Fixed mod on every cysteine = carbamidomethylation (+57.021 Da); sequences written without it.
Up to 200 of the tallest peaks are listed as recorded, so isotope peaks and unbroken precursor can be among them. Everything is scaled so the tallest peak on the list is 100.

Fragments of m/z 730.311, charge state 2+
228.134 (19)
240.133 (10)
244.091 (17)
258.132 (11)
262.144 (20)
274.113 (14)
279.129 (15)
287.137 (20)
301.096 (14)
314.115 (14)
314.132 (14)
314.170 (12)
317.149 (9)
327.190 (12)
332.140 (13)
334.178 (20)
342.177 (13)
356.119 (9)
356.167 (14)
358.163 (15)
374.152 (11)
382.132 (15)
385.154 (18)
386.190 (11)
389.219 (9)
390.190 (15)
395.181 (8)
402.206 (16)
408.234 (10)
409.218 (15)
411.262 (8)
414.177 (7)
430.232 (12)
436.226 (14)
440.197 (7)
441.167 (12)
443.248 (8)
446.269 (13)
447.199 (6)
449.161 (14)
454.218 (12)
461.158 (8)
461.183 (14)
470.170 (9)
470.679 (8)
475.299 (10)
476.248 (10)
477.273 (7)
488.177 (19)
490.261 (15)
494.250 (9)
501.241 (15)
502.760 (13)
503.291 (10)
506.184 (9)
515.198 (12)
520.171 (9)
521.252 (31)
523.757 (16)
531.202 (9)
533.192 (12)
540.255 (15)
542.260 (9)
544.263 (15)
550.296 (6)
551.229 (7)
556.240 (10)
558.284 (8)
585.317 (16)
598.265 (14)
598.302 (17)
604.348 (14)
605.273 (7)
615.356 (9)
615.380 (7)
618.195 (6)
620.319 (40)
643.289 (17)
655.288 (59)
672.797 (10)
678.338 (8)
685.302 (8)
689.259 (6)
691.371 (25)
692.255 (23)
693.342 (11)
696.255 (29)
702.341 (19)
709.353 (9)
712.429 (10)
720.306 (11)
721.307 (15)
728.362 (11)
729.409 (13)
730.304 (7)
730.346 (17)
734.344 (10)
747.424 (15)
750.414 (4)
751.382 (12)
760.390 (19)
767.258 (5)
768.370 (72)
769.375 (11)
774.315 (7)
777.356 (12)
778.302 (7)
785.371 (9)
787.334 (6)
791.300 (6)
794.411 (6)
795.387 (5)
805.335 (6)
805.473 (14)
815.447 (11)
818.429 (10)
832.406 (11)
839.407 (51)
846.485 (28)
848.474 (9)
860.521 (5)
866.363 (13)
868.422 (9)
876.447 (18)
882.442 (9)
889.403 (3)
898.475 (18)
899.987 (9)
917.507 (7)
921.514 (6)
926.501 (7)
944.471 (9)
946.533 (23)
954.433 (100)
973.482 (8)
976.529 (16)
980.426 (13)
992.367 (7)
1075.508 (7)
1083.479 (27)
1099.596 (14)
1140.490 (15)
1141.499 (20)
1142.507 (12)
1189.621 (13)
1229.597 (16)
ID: N(+0.98)GFGEDAIDMFSR
ID confidence: 99%
Modified residues: deamidation on N1 | Formula: C62H90N16O23S | Share of listed intensity explained: 24% | Bond coverage: 9 of 12 | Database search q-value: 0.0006 | Precursor neutral mass: 1458.607 Da
Assigned peaks:
mz,ion
409.218,y3+
540.255,y4+
655.288,y5+
768.370,y6+
839.407,y7+
954.433,y8+
1083.479,y9+
1140.490,y10+
672.797,y12++
506.184,b5+
692.255,b7+
805.335,b8+
488.177,b5-H2O+
787.334,b8-H2O+
721.307,prec-H2O++
769.375,y6+ isotope
1141.499,y10+ isotope
1142.507,y10+ 2nd isotope

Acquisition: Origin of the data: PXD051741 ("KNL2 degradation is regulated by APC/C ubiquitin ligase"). The sample comes from Arabidopsis thaliana. Sample details: extract: IgG bead affinity purification, in-gel tryptic digest. Digestion enzyme: trypsin. The mass spectrometer used for acquisition was maXis.